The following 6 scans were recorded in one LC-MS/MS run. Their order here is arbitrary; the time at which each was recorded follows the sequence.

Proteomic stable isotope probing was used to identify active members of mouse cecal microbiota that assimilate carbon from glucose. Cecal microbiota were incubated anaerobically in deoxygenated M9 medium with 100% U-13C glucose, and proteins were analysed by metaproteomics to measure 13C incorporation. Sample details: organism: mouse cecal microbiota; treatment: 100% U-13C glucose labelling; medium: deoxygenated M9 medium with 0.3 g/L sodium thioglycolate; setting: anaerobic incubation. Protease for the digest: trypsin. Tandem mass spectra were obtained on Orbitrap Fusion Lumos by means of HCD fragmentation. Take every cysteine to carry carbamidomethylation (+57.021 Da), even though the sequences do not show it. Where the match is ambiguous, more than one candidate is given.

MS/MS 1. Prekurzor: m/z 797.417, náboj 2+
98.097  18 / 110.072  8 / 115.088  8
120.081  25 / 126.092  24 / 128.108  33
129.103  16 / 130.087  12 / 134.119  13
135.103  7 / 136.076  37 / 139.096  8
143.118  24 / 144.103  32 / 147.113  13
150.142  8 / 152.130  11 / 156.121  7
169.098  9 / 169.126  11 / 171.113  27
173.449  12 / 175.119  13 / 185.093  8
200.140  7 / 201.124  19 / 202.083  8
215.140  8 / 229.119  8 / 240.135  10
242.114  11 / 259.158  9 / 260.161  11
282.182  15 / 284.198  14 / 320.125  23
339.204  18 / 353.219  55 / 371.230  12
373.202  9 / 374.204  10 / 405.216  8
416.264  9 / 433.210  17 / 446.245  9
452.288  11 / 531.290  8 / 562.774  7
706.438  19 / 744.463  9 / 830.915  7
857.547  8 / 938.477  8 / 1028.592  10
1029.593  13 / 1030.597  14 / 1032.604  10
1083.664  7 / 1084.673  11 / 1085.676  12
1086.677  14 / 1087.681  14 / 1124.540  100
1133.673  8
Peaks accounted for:
* 175.119 = y1
* 416.264 = y3
* 531.290 = y4
* 1124.540 = y9
* 562.774 = y9^2
* 171.113 = b2
* 284.198 = b3
* 371.230 = b4
* 353.219 = b4-H2O
* 452.288 = b5-H2O
* 143.118 = a2
* 120.081 = Imm-F
* 136.076 = Imm-Y
Proposed peptides:
* AVISVPAYFDDLQR [0.99]
tR = 69.1 min

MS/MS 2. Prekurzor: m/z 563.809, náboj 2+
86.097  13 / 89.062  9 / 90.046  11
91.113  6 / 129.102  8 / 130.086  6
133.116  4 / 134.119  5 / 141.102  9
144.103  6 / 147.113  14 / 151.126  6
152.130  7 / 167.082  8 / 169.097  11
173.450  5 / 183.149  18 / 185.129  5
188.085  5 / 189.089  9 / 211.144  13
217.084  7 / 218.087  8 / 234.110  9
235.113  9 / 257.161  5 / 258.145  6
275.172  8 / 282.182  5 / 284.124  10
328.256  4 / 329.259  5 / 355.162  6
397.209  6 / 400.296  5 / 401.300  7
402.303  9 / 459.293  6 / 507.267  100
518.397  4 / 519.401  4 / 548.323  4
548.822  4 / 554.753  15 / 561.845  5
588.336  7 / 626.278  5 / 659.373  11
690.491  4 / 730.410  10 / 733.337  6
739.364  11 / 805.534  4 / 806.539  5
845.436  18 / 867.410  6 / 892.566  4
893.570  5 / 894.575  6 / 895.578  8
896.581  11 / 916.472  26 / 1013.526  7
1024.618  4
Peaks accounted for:
* 147.113 = y1
* 275.172 = y2
* 459.293 = y4
* 588.336 = y5
* 659.373 = y6
* 730.410 = y7
* 845.436 = y8
* 916.472 = y9
* 1013.526 = y10
* 507.267 = y10^2
* 211.144 = b2
* 282.182 = b3
* 397.209 = b4
* 739.364 = b8
* 129.102 = y1-H2O
* 130.086 = y1-NH3
* 257.161 = y2-H2O
* 258.145 = y2-NH3
* 183.149 = a2
* 141.102 = int. PA-CO
* 169.097 = int. PA
* 185.129 = int. AI
* 284.124 = int. PAD
* 355.162 = int. PADA
* 86.097 = Imm-L/I
Proposed peptides:
* LPADAAEAIQK [0.99]
tR = 21.4 min

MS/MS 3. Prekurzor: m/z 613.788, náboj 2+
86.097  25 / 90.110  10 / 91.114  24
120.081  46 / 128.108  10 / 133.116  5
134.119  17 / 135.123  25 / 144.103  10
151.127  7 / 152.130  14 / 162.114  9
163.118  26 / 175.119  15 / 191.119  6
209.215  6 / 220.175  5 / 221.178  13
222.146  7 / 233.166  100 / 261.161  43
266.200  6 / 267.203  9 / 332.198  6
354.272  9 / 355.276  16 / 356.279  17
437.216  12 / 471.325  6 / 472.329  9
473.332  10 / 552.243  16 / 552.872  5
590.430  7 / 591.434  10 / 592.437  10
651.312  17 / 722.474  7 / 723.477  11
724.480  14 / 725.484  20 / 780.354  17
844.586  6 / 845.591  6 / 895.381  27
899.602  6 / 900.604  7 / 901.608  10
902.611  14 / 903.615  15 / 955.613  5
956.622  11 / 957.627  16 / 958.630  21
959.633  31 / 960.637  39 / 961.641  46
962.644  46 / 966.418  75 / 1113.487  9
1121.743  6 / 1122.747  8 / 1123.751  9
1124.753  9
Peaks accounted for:
* 175.119 = y1
* 437.216 = y3
* 552.243 = y4
* 651.312 = y5
* 780.354 = y6
* 895.381 = y7
* 966.418 = y8
* 1113.487 = y9
* 261.161 = b2
* 332.198 = b3
* 233.166 = a2
* 86.097 = Imm-L/I
* 120.081 = Imm-F
Proposed peptides:
* LFADEVDFDR [0.99]
tR = 48.6 min

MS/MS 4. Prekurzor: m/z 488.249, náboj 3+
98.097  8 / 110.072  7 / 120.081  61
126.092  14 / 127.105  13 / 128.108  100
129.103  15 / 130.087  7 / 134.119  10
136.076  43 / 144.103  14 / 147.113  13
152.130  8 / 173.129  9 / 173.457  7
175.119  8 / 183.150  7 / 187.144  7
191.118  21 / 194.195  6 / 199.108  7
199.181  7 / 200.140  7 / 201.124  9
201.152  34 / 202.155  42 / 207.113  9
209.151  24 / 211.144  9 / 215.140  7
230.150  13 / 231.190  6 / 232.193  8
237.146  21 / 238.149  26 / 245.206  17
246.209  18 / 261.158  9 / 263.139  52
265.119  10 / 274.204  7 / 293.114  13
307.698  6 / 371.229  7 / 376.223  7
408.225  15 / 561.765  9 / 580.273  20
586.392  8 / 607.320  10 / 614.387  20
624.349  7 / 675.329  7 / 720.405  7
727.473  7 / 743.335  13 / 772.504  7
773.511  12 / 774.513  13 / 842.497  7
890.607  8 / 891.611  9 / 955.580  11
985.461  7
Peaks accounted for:
* 147.113 = y1
* 261.158 = y3
* 408.225 = y4
* 580.273 = y6
* 743.335 = y7
* 985.461 = y9
* 561.765 = y10^2
* 675.329 = y12^2
* 607.320 = b5
* 720.405 = b6
* 129.103 = y1-H2O
* 130.087 = y1-NH3
* 200.140 = a2
* 110.072 = Imm-H
* 120.081 = Imm-F
* 136.076 = Imm-Y
Proposed peptides:
* LNLHEIYGDFGGK [0.99]
tR = 54.2 min

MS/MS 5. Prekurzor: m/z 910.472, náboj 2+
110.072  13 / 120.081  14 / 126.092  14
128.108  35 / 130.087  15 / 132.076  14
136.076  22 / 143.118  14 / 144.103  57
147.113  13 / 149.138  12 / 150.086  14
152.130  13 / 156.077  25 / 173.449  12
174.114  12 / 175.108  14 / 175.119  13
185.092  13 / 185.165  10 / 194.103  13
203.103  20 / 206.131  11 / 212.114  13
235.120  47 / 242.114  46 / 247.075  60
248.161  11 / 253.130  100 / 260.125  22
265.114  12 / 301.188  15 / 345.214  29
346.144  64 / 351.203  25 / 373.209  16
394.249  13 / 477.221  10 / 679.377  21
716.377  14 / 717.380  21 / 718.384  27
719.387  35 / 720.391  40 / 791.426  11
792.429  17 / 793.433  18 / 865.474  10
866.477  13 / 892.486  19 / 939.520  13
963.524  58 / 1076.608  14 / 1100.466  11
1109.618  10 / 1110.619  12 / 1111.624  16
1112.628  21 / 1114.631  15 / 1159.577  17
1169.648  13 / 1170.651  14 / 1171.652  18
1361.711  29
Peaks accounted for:
* 147.113 = y1
* 679.377 = y6
* 892.486 = y8
* 963.524 = y9
* 1076.608 = y10
* 1361.711 = y13
* 247.075 = b2
* 346.144 = b3
* 130.087 = y1-NH3
* 120.081 = Imm-F
Proposed peptides:
* MDVIGNNIANVNTVAFK [0.99]
tR = 64.3 min

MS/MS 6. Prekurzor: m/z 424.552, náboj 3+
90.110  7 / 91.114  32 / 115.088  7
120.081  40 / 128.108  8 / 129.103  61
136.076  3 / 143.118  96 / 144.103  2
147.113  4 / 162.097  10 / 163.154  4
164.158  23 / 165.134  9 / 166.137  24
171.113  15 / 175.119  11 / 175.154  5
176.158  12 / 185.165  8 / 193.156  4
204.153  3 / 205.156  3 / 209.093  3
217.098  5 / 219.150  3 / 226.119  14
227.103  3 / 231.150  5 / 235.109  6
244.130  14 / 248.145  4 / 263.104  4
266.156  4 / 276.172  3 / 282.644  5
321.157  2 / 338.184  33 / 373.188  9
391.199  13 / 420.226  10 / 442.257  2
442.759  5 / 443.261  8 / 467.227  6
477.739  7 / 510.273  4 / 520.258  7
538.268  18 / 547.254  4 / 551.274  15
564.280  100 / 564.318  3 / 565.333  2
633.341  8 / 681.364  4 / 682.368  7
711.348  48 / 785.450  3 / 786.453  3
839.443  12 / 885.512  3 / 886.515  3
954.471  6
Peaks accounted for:
* 175.119 = y1
* 338.184 = y2
* 467.227 = y3
* 564.280 = y4
* 282.644 = y4^2
* 711.348 = y5
* 839.443 = y6
* 420.226 = y6^2
* 954.471 = y7
* 477.739 = y7^2
* 551.274 = y8^2
* 171.113 = b2
* 321.157 = y2-NH3
* 547.254 = y4-NH3
* 143.118 = a2
* 209.093 = int. PE-H2O
* 227.103 = int. PE
* 235.109 = int. FD-CO
* 244.130 = int. DK
* 263.104 = int. FD
* 276.172 = int. KF
* 391.199 = int. FDK
* 538.268 = int. FDKF
* 120.081 = Imm-F
* 136.076 = Imm-Y
Proposed peptides:
* AVFDKFPEYR [0.99]
tR = 36.3 min